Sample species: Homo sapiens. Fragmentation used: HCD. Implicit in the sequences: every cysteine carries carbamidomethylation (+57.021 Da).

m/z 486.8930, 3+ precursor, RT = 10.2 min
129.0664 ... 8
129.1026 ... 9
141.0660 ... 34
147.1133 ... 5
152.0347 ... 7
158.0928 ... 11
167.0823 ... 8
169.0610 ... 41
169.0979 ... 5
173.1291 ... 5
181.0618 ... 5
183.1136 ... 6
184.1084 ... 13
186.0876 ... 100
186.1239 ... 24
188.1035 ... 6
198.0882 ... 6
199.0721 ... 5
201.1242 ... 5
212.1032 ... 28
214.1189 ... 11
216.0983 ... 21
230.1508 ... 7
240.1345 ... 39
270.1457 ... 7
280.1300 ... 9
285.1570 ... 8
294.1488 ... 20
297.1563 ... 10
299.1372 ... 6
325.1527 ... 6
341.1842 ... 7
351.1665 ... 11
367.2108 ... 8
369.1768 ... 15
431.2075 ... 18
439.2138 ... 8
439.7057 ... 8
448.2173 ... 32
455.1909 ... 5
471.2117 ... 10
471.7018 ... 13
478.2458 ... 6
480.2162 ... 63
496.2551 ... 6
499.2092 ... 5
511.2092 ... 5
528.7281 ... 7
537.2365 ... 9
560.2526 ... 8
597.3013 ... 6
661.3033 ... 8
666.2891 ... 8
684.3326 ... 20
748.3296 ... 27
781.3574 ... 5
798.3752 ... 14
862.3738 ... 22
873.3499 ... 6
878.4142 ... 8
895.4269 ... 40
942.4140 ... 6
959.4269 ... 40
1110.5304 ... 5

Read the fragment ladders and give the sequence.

The precursor, m/z 486.8930 with charge state 3+, has neutral mass 1457.657 Da.

The y-ion series, read from the C-terminus, with a start of 19.018 (water plus a proton):
y1 147.1133: +128.0955 = K
y2 294.1488: +147.0355 = M(+15.99)
y3 431.2075: +137.0587 = H
y4 560.2526: +129.0451 = E
y5 661.3033: +101.0507 = T
y6 748.3296: +87.0263 = S
y7 862.3738: +114.0442 = N
y8 959.4269: +97.0531 = P
From the final y ion to the full peptide (MH+): 499.24 = an unassigned stretch

b series | from N-terminus | start H+ (1.007):
b2 186.0876: +185.0803 = possibly A + N, or G + Q (order not shown)
b3 285.1570: +99.0694 = V
b(n) 597.3013: +312.1443 = an unassigned stretch
b(n) 798.3752: +201.0739 = possibly N + S (order not shown)

From b 285.1570, y 959.4269 and the neutral mass: 215.09 = possibly N + T, or Q + S (order not shown)

From these steps alone: [185.0803]V[215.09]PNSTEHM[+15.9949]K.

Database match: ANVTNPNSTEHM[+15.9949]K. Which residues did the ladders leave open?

185.0803: AN, 185.080 by calculation
215.09: TN, 215.091 by calculation
Peptide mass: 1457.657 Da (calculated).

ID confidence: almost certain, 99%
Peaks accounted for: 147.1133 is y1 +K | 294.1488 is y2 +M[+15.9949] | 431.2075 is y3 +H | 560.2526 is y4 +E | 661.3033 is y5 +T | 748.3296 is y6 +S | 862.3738 is y7 +N | 959.4269 is y8 +P | 480.2162 is y8^2 | 537.2365 is y9^2 +N | 186.0876 is b2 +AN | 285.1570 is b3 +V | 597.3013 is b6 +TNP | 798.3752 is b8 +NS | 129.1026 is y1-H2O | 230.1508 is y2-CH4SO | 367.2108 is y3-CH4SO | 496.2551 is y4-CH4SO | 684.3326 is y6-CH4SO | 895.4269 is y8-CH4SO | 448.2173 is y8-CH4SO^2 | 471.2117 is y8-H2O^2 | 471.7018 is y8-NH3^2 | 528.7281 is y9-NH3^2 | 169.0610 is b2-NH3 | 369.1768 is b4-NH3 | 781.3574 is b8-NH3 | 158.0928 is a2 | 173.1291 is internal VT-CO | 183.1136 is internal VT-H2O | 184.1084 is internal NP-CO | 186.1239 is internal NV-CO | 188.1035 is internal TN-CO | 198.0882 is internal TN-H2O | 201.1242 is internal VT | 212.1032 is internal NP | 214.1189 is internal NV | 216.0983 is internal TN | 299.1372 is internal PNS | 455.1909 is internal STEH | 666.2891 is internal PNSTEH